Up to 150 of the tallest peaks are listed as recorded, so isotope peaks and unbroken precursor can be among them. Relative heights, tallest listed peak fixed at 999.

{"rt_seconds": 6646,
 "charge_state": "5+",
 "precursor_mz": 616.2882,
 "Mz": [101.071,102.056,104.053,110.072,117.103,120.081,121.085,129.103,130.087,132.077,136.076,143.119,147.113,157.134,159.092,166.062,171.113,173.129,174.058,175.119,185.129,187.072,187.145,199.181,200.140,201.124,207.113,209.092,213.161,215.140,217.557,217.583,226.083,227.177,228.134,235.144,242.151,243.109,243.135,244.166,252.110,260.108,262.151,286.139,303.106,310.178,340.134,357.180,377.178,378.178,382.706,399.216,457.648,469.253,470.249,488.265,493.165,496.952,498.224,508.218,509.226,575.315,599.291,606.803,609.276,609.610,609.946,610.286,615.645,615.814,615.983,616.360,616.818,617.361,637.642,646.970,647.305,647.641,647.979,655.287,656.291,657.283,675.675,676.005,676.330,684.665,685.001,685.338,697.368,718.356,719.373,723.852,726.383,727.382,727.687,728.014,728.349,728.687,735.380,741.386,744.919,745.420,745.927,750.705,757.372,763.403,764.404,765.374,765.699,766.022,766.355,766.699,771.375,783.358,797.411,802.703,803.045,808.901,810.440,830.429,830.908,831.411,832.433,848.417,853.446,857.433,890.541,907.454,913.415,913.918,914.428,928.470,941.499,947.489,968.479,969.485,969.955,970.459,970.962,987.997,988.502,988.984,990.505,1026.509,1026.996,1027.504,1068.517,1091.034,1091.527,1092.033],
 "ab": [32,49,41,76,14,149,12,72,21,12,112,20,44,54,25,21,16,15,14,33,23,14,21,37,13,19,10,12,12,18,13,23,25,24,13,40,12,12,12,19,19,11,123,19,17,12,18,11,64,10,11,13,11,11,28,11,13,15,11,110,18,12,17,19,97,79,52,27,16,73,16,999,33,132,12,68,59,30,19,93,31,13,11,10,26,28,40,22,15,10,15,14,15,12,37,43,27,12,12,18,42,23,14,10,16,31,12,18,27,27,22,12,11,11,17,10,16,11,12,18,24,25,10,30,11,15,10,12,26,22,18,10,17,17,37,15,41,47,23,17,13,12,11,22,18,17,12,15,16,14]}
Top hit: HNLC(cam)GESEKEQIREDILENQFMDSR
Confidence: good
Chemical formula: C126H201N39O47S2 | Calculated mass: 3076.3978 Da | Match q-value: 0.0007 | Protein match: Glutathione S-transferase Mu 2 (GSTM2, P28161) | Residues: 84-108 | Neutral mass: 3076.405 Da
Matched peaks:
101.071,imm(Q)
102.056,imm(E)
104.053,imm(M)
110.072,imm(H)
120.081,imm(F)
121.085,imm(F) 13C
175.119,y1
252.110,b2
262.151,y2
357.180,int. LEN
377.178,y3
378.178,y3 13C
508.218,y4
509.226,y4 13C
609.276,b15^3
609.610,b15^3 13C
609.946,b15^3 13C2
610.286,b15^3 13C3
646.970,b16^3
647.305,b16^3 13C
647.641,b16^3 13C2
647.979,b16^3 13C3
655.287,y5
656.291,y5 13C
684.665,b17^3
685.001,b17^3 13C
685.338,b17^3 13C2
727.687,b18^3
765.699,b19^3
783.358,y6
913.415,b15^2
913.918,b15^2 13C
914.428,b15^2 13C2
969.955,b16^2
970.459,b16^2 13C
970.962,b16^2 13C2
1026.509,b17^2
1091.034,b18^2
1091.527,b18^2 13C
1092.033,b18^2 13C2

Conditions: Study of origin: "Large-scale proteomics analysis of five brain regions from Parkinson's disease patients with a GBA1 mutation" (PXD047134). The sample analysed here came from Homo sapiens. Recorded for this sample: material: brain tissue; clinical group: idiopathic Parkinson's disease. Digestion of the proteins employed trypsin. Spectra from Q Exactive HF, fragmentation method HCD.